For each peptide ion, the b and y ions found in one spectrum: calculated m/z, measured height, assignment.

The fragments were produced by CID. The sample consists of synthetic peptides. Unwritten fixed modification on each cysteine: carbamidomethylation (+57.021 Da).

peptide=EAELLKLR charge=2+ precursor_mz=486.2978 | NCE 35
	mass=175.119;height=14 (y1)
	mass=201.087;height=7 (b2)
	mass=265.195;height=1 (y4^2+)
	mass=288.203;height=41 (y2)
	mass=321.737;height=24 (y5^2+)
	mass=330.130;height=18 (b3)
	mass=386.258;height=34 (y6^2+)
	mass=399.242;height=5 (b7^2+)
	mass=416.298;height=93 (y3)
	mass=421.777;height=67 (y7^2+)
	mass=443.214;height=10 (b4)
	mass=529.382;height=100 (y4)
	mass=556.298;height=9 (b5)
	mass=642.466;height=59 (y5)
	mass=684.393;height=2 (b6)
	mass=771.509;height=33 (y6)
	mass=797.477;height=10 (b7)
	mass=842.546;height=2 (y7)

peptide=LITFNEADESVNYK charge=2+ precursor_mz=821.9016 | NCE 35
	mass=310.176;height=18 (y2)
	mass=328.223;height=10 (b3)
	mass=424.219;height=40 (y3)
	mass=463.217;height=1 (y8^2+)
	mass=475.292;height=5 (b4)
	mass=523.287;height=17 (y4)
	mass=584.759;height=8 (y10^2+)
	mass=589.334;height=9 (b5)
	mass=610.320;height=44 (y5)
	mass=658.294;height=8 (y11^2+)
	mass=708.818;height=100 (y12^2+)
	mass=718.377;height=15 (b6)
	mass=739.362;height=34 (y6)
	mass=765.360;height=7 (y13^2+)
	mass=789.414;height=23 (b7)
	mass=854.389;height=64 (y7)
	mass=904.441;height=13 (b8)
	mass=925.426;height=98 (y8)
	mass=1033.484;height=12 (b9)
	mass=1054.469;height=49 (y9)
	mass=1120.516;height=6 (b10)
	mass=1168.512;height=82 (y10)
	mass=1219.584;height=11 (b11)
	mass=1315.580;height=40 (y11)
	mass=1333.627;height=10 (b12)
	mass=1416.628;height=70 (y12)
	mass=1496.690;height=8 (b13)
	mass=1529.712;height=1 (y13)

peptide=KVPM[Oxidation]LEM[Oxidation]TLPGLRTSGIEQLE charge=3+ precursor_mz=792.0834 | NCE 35
	mass=261.145;height=6 (y2)
	mass=293.175;height=1 (b5^2+)
	mass=325.223;height=1 (b3)
	mass=357.696;height=1 (b6^2+)
	mass=389.203;height=3 (y3)
	mass=431.214;height=1 (b7^2+)
	mass=472.259;height=3 (b4)
	mass=481.738;height=2 (b8^2+)
	mass=518.246;height=10 (y4)
	mass=538.280;height=19 (b9^2+)
	mass=573.312;height=2 (y10^2+)
	mass=585.343;height=2 (b5)
	mass=586.806;height=1 (b10^2+)
	mass=615.317;height=2 (b11^2+)
	mass=631.330;height=3 (y5)
	mass=650.349;height=18 (y12^2+)
	mass=671.859;height=6 (b12^2+)
	mass=688.351;height=6 (y6)
	mass=706.891;height=5 (y13^2+)
	mass=714.385;height=3 (b6)
	mass=749.910;height=11 (b13^2+)
	mass=757.415;height=5 (y14^2+)
	mass=775.383;height=7 (y7)
	mass=800.433;height=3 (b14^2+)
	mass=830.932;height=1 (y15^2+)
	mass=843.950;height=11 (b15^2+)
	mass=861.421;height=2 (b7)
	mass=872.460;height=7 (b16^2+)
	mass=876.431;height=8 (y8)
	mass=895.454;height=8 (y16^2+)
	mass=929.002;height=81 (b17^2+)
	mass=951.996;height=3 (y17^2+)
	mass=962.469;height=5 (b8)
	mass=993.524;height=35 (b18^2+)
	mass=1025.513;height=2 (y18^2+)
	mass=1032.532;height=3 (y9)
	mass=1057.553;height=100 (b19^2+)
	mass=1074.040;height=4 (y19^2+)
	mass=1075.553;height=14 (b9)
	mass=1114.095;height=30 (b20^2+)
	mass=1123.574;height=19 (y20^2+)
	mass=1145.616;height=1 (y10)
	mass=1202.638;height=1 (y11)
	mass=1229.627;height=1 (b11)
	mass=1299.690;height=13 (y12)
	mass=1342.711;height=1 (b12)
	mass=1412.774;height=1 (y13)

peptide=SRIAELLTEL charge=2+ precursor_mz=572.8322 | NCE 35
	mass=244.140;height=4 (b2)
	mass=261.145;height=12 (y2)
	mass=279.156;height=1 (b5^2+)
	mass=335.698;height=1 (b6^2+)
	mass=357.224;height=2 (b3)
	mass=362.192;height=42 (y3)
	mass=392.240;height=5 (b7^2+)
	mass=428.262;height=12 (b4)
	mass=442.764;height=14 (b8^2+)
	mass=475.276;height=23 (y4)
	mass=507.285;height=100 (b9^2+)
	mass=529.316;height=2 (y9^2+)
	mass=557.304;height=21 (b5)
	mass=588.360;height=10 (y5)
	mass=670.388;height=31 (b6)
	mass=717.403;height=6 (y6)
	mass=783.472;height=91 (b7)
	mass=788.440;height=1 (y7)
	mass=884.520;height=50 (b8)
	mass=901.524;height=4 (y8)
	mass=1013.563;height=24 (b9)

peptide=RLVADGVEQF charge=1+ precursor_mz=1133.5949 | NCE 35
	mass=369.261;height=1 (b3)
	mass=423.187;height=3 (y3)
	mass=440.298;height=4 (b4)
	mass=555.325;height=100 (b5)
	mass=579.277;height=1 (y5)
	mass=612.346;height=1 (b6)
	mass=694.304;height=1 (y6)
	mass=711.415;height=2 (b7)
	mass=765.341;height=1 (y7)
	mass=840.457;height=25 (b8)
	mass=864.410;height=1 (y8)
	mass=968.516;height=9 (b9)
	mass=977.494;height=1 (y9)

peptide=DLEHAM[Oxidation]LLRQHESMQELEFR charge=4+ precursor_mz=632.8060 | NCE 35
	mass=226.119;height=8 (y3^2+)
	mass=229.118;height=7 (b2)
	mass=248.114;height=1 (b4^2+)
	mass=282.661;height=5 (y4^2+)
	mass=322.187;height=44 (y2)
	mass=347.182;height=1 (y5^2+)
	mass=357.150;height=5 (b6^2+)
	mass=358.161;height=4 (b3)
	mass=408.545;height=1 (b10^3+)
	mass=411.211;height=10 (y6^2+)
	mass=435.868;height=3 (y10^3+)
	mass=451.230;height=38 (y3)
	mass=454.231;height=14 (b11^3+)
	mass=470.234;height=3 (b8^2+)
	mass=476.731;height=11 (y7^2+)
	mass=478.554;height=4 (y11^3+)
	mass=495.220;height=10 (b4)
	mass=497.245;height=20 (b12^3+)
	mass=520.247;height=28 (y8^2+)
	mass=526.256;height=54 (b13^3+)
	mass=530.588;height=4 (y12^3+)
	mass=548.284;height=12 (b9^2+)
	mass=564.314;height=60 (y4)
	mass=566.257;height=74 (b5)
	mass=568.283;height=14 (y13^3+)
	mass=569.936;height=32 (b14^3+)
	mass=584.769;height=7 (y9^2+)
	mass=655.637;height=71 (b16^3+)
	mass=678.668;height=16 (y16^3+)
	mass=680.843;height=15 (b11^2+)
	mass=693.331;height=73 (b17^3+)
	mass=693.357;height=73 (y5)
	mass=713.292;height=12 (b6)
	mass=717.328;height=3 (y11^2+)
	mass=724.354;height=38 (y17^3+)
	mass=736.346;height=33 (b18^3+)
	mass=745.364;height=29 (b12^2+)
	mass=767.369;height=100 (y18^3+)
	mass=785.368;height=7 (b19^3+)
	mass=788.880;height=26 (b13^2+)
	mass=795.378;height=6 (y12^2+)
	mass=821.415;height=35 (y6)
	mass=826.376;height=5 (b7)
	mass=851.920;height=2 (y13^2+)
	mass=918.430;height=12 (b15^2+)
	mass=939.460;height=2 (b8)
	mass=952.456;height=13 (y7)
	mass=981.980;height=2 (y15^2+)
	mass=982.951;height=29 (b16^2+)
	mass=1017.498;height=7 (y16^2+)
	mass=1039.488;height=16 (y8)
	mass=1039.493;height=16 (b17^2+)
	mass=1086.028;height=1 (y17^2+)
	mass=1095.562;height=2 (b9)
	mass=1104.015;height=1 (b18^2+)
	mass=1168.530;height=1 (y9)
	mass=1223.620;height=1 (b10)

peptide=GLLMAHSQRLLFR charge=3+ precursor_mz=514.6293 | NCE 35
	mass=171.113;height=4 (b2)
	mass=175.119;height=1 (y1)
	mass=218.139;height=1 (y3^2+)
	mass=284.197;height=10 (b3)
	mass=312.170;height=1 (b6^2+)
	mass=322.187;height=1 (y2)
	mass=352.732;height=3 (y5^2+)
	mass=415.237;height=1 (b4)
	mass=416.761;height=3 (y6^2+)
	mass=435.271;height=1 (y3)
	mass=460.277;height=16 (y7^2+)
	mass=486.274;height=4 (b5)
	mass=528.807;height=34 (y8^2+)
	mass=548.355;height=2 (y4)
	mass=554.308;height=1 (b10^2+)
	mass=564.325;height=45 (y9^2+)
	mass=610.850;height=1 (b11^2+)
	mass=623.333;height=3 (b6)
	mass=629.846;height=66 (y10^2+)
	mass=684.384;height=2 (b12^2+)
	mass=686.388;height=100 (y11^2+)
	mass=704.457;height=1 (y5)
	mass=710.365;height=1 (b7)
	mass=742.930;height=1 (y12^2+)
	mass=832.515;height=1 (y6)
	mass=838.424;height=1 (b8)
	mass=919.547;height=1 (y7)
	mass=994.525;height=1 (b9)
	mass=1220.693;height=1 (b11)

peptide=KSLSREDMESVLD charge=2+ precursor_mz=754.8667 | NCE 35
	mass=216.134;height=1 (b2)
	mass=247.129;height=3 (y2)
	mass=329.218;height=1 (b3)
	mass=346.197;height=1 (y3)
	mass=351.201;height=1 (b6^2+)
	mass=408.714;height=2 (b7^2+)
	mass=416.250;height=1 (b4)
	mass=433.229;height=2 (y4)
	mass=474.234;height=1 (b8^2+)
	mass=538.756;height=8 (b9^2+)
	mass=562.272;height=2 (y5)
	mass=572.352;height=2 (b5)
	mass=582.272;height=15 (b10^2+)
	mass=590.761;height=1 (y10^2+)
	mass=631.806;height=96 (b11^2+)
	mass=647.303;height=1 (y11^2+)
	mass=688.348;height=100 (b12^2+)
	mass=693.312;height=7 (y6)
	mass=701.394;height=5 (b6)
	mass=808.339;height=1 (y7)
	mass=816.421;height=16 (b7)
	mass=937.382;height=1 (y8)
	mass=947.461;height=6 (b8)
	mass=1076.504;height=11 (b9)
	mass=1093.483;height=1 (y9)
	mass=1163.536;height=3 (b10)
	mass=1180.515;height=2 (y10)
	mass=1262.604;height=8 (b11)
	mass=1293.599;height=1 (y11)
	mass=1380.631;height=9 (y12)

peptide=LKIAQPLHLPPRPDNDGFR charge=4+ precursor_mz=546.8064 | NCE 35
	mass=175.119;height=6 (y1)
	mass=178.139;height=1 (b3^2+)
	mass=242.186;height=17 (b2)
	mass=277.687;height=2 (b5^2+)
	mass=301.192;height=3 (b8^3+)
	mass=322.187;height=2 (y2)
	mass=326.158;height=4 (y8^3+)
	mass=326.213;height=4 (b6^2+)
	mass=355.270;height=12 (b3)
	mass=362.156;height=6 (y6^2+)
	mass=371.238;height=4 (b10^3+)
	mass=379.209;height=10 (y3)
	mass=382.755;height=3 (b7^2+)
	mass=390.860;height=13 (y10^3+)
	mass=426.307;height=8 (b4)
	mass=428.555;height=5 (y11^3+)
	mass=451.285;height=33 (b8^2+)
	mass=474.241;height=31 (y12^3+)
	mass=487.973;height=15 (b13^3+)
	mass=494.236;height=17 (y4)
	mass=507.827;height=33 (b9^2+)
	mass=526.316;height=36 (b14^3+)
	mass=537.260;height=10 (y9^2+)
	mass=554.366;height=5 (b5)
	mass=556.353;height=5 (b10^2+)
	mass=564.330;height=11 (b15^3+)
	mass=585.786;height=89 (y10^2+)
	mass=586.973;height=31 (y15^3+)
	mass=602.672;height=15 (b16^3+)
	mass=604.879;height=9 (b11^2+)
	mass=608.279;height=10 (y5)
	mass=648.346;height=100 (y17^3+)
	mass=651.419;height=12 (b6)
	mass=670.702;height=13 (b18^3+)
	mass=710.858;height=50 (y12^2+)
	mass=731.456;height=3 (b13^2+)
	mass=764.503;height=17 (b7)
	mass=767.400;height=2 (y13^2+)
	mass=815.926;height=35 (y14^2+)
	mass=820.358;height=3 (y7)
	mass=901.562;height=3 (b8)
	mass=903.505;height=1 (b16^2+)
	mass=915.474;height=4 (y16^2+)
	mass=972.016;height=2 (y17^2+)
	mass=976.460;height=1 (y8)
	mass=1005.550;height=1 (b18^2+)
	mass=1014.646;height=1 (b9)
	mass=1036.063;height=1 (y18^2+)
	mass=1170.565;height=1 (y10)
	mass=1208.751;height=1 (b11)
	mass=1283.649;height=1 (y11)
	mass=1364.853;height=1 (b12)

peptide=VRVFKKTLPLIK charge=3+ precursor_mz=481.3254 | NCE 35
	mass=147.113;height=8 (y1)
	mass=178.126;height=1 (b3^2+)
	mass=187.144;height=1 (y3^2+)
	mass=256.177;height=3 (b2)
	mass=260.197;height=5 (y2)
	mass=292.213;height=1 (y5^2+)
	mass=315.708;height=4 (b5^2+)
	mass=355.245;height=3 (b3)
	mass=373.281;height=3 (y3)
	mass=379.755;height=66 (b6^2+)
	mass=406.784;height=34 (y7^2+)
	mass=430.279;height=12 (b7^2+)
	mass=470.334;height=37 (y4)
	mass=486.821;height=2 (b8^2+)
	mass=502.314;height=13 (b4)
	mass=535.348;height=2 (b9^2+)
	mass=544.366;height=3 (y9^2+)
	mass=583.418;height=26 (y5)
	mass=591.890;height=23 (b10^2+)
	mass=593.900;height=26 (y10^2+)
	mass=630.409;height=68 (b5)
	mass=648.432;height=100 (b11^2+)
	mass=684.465;height=48 (y6)
	mass=758.504;height=4 (b6)
	mass=812.560;height=7 (y7)
	mass=859.551;height=1 (b7)
	mass=972.635;height=3 (b8)

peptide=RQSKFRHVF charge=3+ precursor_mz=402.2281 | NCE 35
	mass=166.086;height=19 (y1)
	mass=250.651;height=1 (b4^2+)
	mass=265.155;height=12 (y2)
	mass=279.661;height=4 (y4^2+)
	mass=285.167;height=3 (b2)
	mass=324.185;height=100 (b5^2+)
	mass=353.195;height=37 (y5^2+)
	mass=372.199;height=5 (b3)
	mass=402.214;height=1 (y3)
	mass=402.235;height=1 (b6^2+)
	mass=417.243;height=1 (y6^2+)
	mass=460.759;height=1 (y7^2+)
	mass=470.765;height=42 (b7^2+)
	mass=500.294;height=6 (b4)
	mass=520.299;height=53 (b8^2+)
	mass=524.788;height=1 (y8^2+)
	mass=558.315;height=4 (y4)
	mass=647.362;height=1 (b5)
	mass=705.383;height=6 (y5)
	mass=803.464;height=1 (b6)
	mass=833.478;height=1 (y6)
	mass=920.510;height=1 (y7)
	mass=1048.569;height=1 (y8)